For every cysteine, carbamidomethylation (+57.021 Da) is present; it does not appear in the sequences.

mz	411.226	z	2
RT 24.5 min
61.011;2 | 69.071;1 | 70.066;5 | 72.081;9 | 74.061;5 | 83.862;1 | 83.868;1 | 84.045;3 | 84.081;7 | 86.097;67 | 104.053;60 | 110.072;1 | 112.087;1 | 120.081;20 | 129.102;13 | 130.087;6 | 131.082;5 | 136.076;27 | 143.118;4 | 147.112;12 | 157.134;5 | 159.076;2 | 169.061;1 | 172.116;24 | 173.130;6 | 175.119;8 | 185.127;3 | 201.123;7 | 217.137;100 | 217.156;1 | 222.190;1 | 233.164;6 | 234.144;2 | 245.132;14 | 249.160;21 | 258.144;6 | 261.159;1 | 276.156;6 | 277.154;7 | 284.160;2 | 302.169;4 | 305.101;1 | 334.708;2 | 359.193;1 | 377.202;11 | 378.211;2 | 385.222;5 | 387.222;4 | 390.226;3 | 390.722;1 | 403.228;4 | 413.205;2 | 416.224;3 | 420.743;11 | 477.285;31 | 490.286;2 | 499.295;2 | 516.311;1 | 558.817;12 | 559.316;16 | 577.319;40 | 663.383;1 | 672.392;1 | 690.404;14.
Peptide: MLSLTEK [99%]
Elemental formula: C35H64N8O12S; Explained intensity: 59%; Taxon: Psylliodes chrysocephalus; Measured neutral mass: 820.437 Da; Residues the ladder does not order: none
Peak labels:
61.011;2 = ? | 69.071;1 = ? | 70.066;5 = ? | 72.081;9 = ? | 74.061;5 = T immonium | 83.862;1 = ? | 83.868;1 = ? | 84.045;3 = E-H2O immonium | 84.081;7 = K-NH3 immonium | 86.097;67 = L/I immonium | 104.053;60 = M immonium | 110.072;1 = ? | 112.087;1 = ? | 120.081;20 = ? | 129.102;13 = y1-H2O | 130.087;6 = y1-NH3 | 131.082;5 = ? | 136.076;27 = ? | 143.118;4 = ? | 147.112;12 = y1 | 157.134;5 = ? | 159.076;2 = ? | 169.061;1 = ? | 172.116;24 = ? | 173.130;6 = ? | 175.119;8 = ? | 185.127;3 = ? | 201.123;7 = internal-LS | 217.137;100 = a2 | 217.156;1 = ? | 222.190;1 = ? | 233.164;6 = ? | 234.144;2 = ? | 245.132;14 = b2 | 249.160;21 = ? | 258.144;6 = y2-H2O | 261.159;1 = ? | 276.156;6 = y2 | 277.154;7 = ? | 284.160;2 = internal-SLT-H2O | 302.169;4 = internal-SLT | 305.101;1 = ? | 334.708;2 = ? | 359.193;1 = y3-H2O | 377.202;11 = y3 | 378.211;2 = ? | 385.222;5 = ? | 387.222;4 = ? | 390.226;3 = ? | 390.722;1 = ? | 403.228;4 = ? | 413.205;2 = ? | 416.224;3 = ? | 420.743;11 = ? | 477.285;31 = ? | 490.286;2 = y4 | 499.295;2 = ? | 516.311;1 = ? | 558.817;12 = ? | 559.316;16 = ? | 577.319;40 = y5 | 663.383;1 = ? | 672.392;1 = y6-H2O | 690.404;14 = y6.

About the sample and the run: The sample was prepared from Psylliodes chrysocephalus. Sample details: material: whole body, adult females (pool of 4). The protease here was trypsin. Acquired on Q Exactive with HCD.